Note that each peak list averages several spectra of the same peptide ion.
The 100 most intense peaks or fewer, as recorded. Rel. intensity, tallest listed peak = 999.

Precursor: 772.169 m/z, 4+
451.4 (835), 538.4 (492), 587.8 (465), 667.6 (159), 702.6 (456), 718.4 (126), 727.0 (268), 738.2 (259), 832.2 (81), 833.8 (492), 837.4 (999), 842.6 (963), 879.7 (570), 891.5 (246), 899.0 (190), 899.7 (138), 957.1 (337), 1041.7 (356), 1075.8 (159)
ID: [iTRAQ8plex]-LGPGMMIAVDLVNGQVYENTEVK[iTRAQ8plex] (highly likely)
Theoretical neutral mass: 3084.6449 Da
Explained intensity: 49%
Taxon: Arabidopsis thaliana
Order not shown by the fragments: L1-M6, V9-D10, V12-G14, Q15-V22
Explained peaks:
| m/z | ion |
|---|---|
| 451.4 | y1 |
| 842.6 | y12^2 |
| 899.0 | y13^2 |
| 1041.7 | y16^2 |
| 891.5 | b6 |
| 1075.8 | b8 |
| 837.4 | b14^2 |

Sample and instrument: The sample comes from Arabidopsis thaliana. Dissociation method: CID. Fragment masses are of low resolution, good to about 0.5 m/z.